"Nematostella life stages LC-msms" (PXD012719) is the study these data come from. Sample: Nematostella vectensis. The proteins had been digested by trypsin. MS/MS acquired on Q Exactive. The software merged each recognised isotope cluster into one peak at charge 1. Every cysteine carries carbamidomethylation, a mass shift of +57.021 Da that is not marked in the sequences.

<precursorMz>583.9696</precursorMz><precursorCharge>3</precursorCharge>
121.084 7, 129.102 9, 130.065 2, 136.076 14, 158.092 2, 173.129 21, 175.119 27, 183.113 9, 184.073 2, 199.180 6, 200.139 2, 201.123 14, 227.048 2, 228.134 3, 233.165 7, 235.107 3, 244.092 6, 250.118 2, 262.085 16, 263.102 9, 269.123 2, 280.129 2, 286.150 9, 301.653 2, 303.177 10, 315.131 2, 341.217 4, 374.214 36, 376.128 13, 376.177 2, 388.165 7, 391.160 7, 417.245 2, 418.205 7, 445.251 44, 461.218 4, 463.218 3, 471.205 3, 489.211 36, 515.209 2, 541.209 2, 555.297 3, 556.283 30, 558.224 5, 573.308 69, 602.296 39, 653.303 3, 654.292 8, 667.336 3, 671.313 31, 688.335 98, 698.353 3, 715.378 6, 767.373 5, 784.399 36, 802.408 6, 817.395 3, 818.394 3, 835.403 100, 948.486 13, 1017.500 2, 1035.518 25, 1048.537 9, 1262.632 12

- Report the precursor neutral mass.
  Taking the proton mass 1.00728 off the m/z and then multiplying by 3 gives 1748.887 Da.

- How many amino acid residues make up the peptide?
  15 residues in total.

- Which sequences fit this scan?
  TCNLLISLFDQAAQR, firm, 99%

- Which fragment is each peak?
  158.092,y1-NH3
173.129,internal-IS-CO
175.119,y1
183.113,internal-IS-H2O
200.139,internal-NL-CO
201.123,internal-IS
228.134,internal-NL
235.107,internal-FD-CO
244.092,internal-DQ
262.085,b2
263.102,internal-FD
286.150,y2-NH3
303.177,y2
315.131,internal-DQA
341.217,internal-NLL
374.214,y3
376.128,b3
388.165,internal-CNL
391.160,internal-FDQ
418.205,y7^2+
445.251,y4
461.218,a4
463.218,internal-SLFD
471.205,b4-H2O
489.211,b4
556.283,y5-NH3
573.308,y5
602.296,b5
671.313,y6-NH3
688.335,y6
698.353,b6-NH3
715.378,b6
784.399,b7-H2O
802.408,b7
817.395,y7-H2O
835.403,y7
948.486,y8
1017.500,y9-H2O
1035.518,y9

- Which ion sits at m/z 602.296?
  m/z 602.296: b5, the first 5 residues (TCNLL), charge 1+.

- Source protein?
  Importin N-terminal domain-containing protein (NEMVEDRAFT_v1g30364, A7RIM5), residues 450 to 464.